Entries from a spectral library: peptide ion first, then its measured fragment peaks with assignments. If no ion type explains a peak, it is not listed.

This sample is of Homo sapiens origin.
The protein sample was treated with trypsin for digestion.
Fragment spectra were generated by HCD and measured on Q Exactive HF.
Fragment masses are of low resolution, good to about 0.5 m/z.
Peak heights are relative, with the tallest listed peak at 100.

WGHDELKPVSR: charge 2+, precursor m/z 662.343
pico 158.10 intens. 11 y1-17
pico 175.12 intens. 71 y1
pico 353.17 intens. 7 a3
pico 363.22 intens. 8 b3-18
pico 381.19 intens. 22 b3
pico 441.28 intens. 15 y4-17
pico 458.22 intens. 87 y4
pico 459.31 intens. 8 y4+i
pico 472.47 intens. 8 y8^2
pico 496.25 intens. 13 b4
pico 531.94 intens. 12 b9^2 or y9-18^2
pico 540.81 intens. 57 y9^2
pico 569.37 intens. 34 y10^2
pico 586.42 intens. 43 y5
pico 625.20 intens. 14 b5
pico 653.73 intens. 42 prec-18^2
pico 699.47 intens. 41 y6
pico 738.27 intens. 9 b6
pico 828.54 intens. 60 y7
pico 829.52 intens. 9 y7+i
pico 926.50 intens. 13 y8-17
pico 943.56 intens. 100 y8
pico 944.65 intens. 17 y8+i
pico 1080.64 intens. 8 y9
pico 1137.74 intens. 17 y10
Estimated confidence: 0.99